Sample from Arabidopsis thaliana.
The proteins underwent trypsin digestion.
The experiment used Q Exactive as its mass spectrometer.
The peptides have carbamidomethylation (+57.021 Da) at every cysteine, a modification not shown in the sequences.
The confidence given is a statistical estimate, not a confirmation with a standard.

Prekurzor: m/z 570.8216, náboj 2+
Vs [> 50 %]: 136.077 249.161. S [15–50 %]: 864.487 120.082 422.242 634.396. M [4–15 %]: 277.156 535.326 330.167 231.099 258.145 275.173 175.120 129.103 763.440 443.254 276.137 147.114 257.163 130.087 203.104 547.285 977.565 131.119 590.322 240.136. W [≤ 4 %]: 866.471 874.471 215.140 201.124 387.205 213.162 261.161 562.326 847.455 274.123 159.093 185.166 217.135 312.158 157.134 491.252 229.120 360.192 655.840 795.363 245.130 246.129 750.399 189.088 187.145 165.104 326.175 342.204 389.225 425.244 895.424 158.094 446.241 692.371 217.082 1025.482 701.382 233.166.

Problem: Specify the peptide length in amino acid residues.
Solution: It has 9 residues.

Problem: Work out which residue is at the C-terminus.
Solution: That is lysine (K).

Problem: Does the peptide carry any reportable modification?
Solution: Modifications to report: none.

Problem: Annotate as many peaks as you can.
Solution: 147.114 (y1); 275.173 (y2); 422.242 (y3); 535.326 (y4); 634.396 (y5); 763.440 (y6); 864.487 (y7); 977.565 (y8); 277.156 (b2); 866.471 (b7); 129.103 (y1-H2O); 130.087 (y1-NH3); 257.163 (y2-H2O); 258.145 (y2-NH3); 847.455 (y7-NH3); 360.192 (b3-H2O); 249.161 (a2); 185.166 (int(VL-CO)); 187.145 (int(LT-CO)); 201.124 (int(EV-CO)); 203.104 (int(TE-CO)); 213.162 (int(VL)); 215.140 (int(LT)); 229.120 (int(EV)); 231.099 (int(TE)); 233.166 (int(LF-CO)); 261.161 (int(LF)); 276.137 (int(FQ)); 312.158 (int(TEV-H2O)); 330.167 (int(TEV)); 342.204 (int(EVL)); 443.254 (int(LTEV)); 120.082 (imm. F); 136.077 (imm. Y)

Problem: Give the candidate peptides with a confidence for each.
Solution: YLTEVLFQK (confidence 99%)

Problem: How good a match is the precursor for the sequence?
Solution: The expected m/z is 570.8186, making the error +5.2 ppm.